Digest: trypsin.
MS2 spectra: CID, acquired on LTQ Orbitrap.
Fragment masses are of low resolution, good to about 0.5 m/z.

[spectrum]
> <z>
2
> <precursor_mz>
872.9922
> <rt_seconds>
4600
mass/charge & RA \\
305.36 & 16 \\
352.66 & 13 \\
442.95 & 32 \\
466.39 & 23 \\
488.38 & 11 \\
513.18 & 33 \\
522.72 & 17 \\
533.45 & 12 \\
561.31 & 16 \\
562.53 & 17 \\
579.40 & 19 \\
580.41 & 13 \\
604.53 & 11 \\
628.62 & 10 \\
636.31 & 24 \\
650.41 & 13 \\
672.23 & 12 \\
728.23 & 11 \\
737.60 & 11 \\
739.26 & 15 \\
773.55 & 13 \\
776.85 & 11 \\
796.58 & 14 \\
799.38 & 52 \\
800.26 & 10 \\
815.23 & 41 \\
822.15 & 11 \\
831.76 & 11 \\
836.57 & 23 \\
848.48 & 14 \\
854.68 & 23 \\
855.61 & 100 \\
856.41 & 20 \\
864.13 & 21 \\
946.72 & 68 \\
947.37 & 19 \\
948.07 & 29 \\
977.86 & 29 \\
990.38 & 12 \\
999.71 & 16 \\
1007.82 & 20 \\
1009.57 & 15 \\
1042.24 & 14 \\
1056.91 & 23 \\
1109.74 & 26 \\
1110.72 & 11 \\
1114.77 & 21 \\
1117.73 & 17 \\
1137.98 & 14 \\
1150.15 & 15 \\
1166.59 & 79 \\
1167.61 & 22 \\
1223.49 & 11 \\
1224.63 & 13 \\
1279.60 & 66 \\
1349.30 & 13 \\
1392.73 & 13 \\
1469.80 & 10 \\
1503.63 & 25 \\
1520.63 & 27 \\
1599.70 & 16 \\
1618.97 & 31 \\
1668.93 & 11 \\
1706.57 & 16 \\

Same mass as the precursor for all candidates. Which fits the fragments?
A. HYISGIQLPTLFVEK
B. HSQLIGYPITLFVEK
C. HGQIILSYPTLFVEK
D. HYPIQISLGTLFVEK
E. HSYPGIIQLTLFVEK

Final answer: B, HSQLIGYPITLFVEK.

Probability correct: 99%
Peak labels:
y8 946.72
y9 1109.74
y10 1166.59
y11 1279.60
y12 1392.73
y13 1520.63
b4 466.39
b5 579.40
b6 636.31
b7 799.38
b9 1009.57
b11 1223.49
b13 1469.80
b5-H2O 561.31
parent-H2O 2+ 864.13
b7 M+1 800.26
y9 M+1 1110.72
y10 M+1 1167.61